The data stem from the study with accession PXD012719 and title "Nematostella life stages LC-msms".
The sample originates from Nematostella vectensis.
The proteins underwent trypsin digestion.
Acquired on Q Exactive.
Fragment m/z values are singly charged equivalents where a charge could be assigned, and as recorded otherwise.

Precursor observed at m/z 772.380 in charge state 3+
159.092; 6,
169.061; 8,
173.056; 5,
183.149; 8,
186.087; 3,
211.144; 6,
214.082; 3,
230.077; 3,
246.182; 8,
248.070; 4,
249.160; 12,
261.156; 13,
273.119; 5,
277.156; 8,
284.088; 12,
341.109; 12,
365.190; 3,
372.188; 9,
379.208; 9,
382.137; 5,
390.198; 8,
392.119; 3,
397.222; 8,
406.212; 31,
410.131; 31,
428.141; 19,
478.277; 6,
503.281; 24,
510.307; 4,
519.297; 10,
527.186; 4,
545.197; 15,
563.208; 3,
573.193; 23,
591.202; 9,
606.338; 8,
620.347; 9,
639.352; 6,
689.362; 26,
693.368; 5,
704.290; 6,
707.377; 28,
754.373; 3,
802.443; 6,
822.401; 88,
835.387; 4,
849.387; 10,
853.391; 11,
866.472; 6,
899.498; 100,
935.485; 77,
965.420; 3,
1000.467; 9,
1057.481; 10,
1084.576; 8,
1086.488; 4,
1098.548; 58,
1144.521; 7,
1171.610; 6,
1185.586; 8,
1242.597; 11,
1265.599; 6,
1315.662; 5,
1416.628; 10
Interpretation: IQHVQSC[+57.0215]FGSSGQPLWLENK
How sure: 0.99
Other candidates: none
Mods: carbamidomethylation on C7; Molecular formula: C102H155N29O31S; Share of listed intensity explained: 36%; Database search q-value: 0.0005; Neutral mass: 2314.118 Da; Residues the ladder does not order: I1-H3, G12-Q13, N19-K20
Peak assignments: 159.092 = Imm-W, 261.156 = y(2), 273.119 = int(SGQ), 365.190 = int(QHV), 372.188 = y(3)-H2O, 379.208 = b(3), 390.198 = y(3), 397.222 = int(PLW), 478.277 = b(4), 503.281 = y(4), 510.307 = int(PLWL), 606.338 = b(5), 639.352 = int(PLWLE), 689.362 = y(5), 693.368 = b(6), 802.443 = y(6), 835.387 = b(7)-H2O, 853.391 = b(7), 899.498 = y(7), 1000.467 = b(8), 1057.481 = b(9), 1084.576 = y(9), 1144.521 = b(10), 1171.610 = y(10), 1315.662 = y(12), 1416.628 = b(13)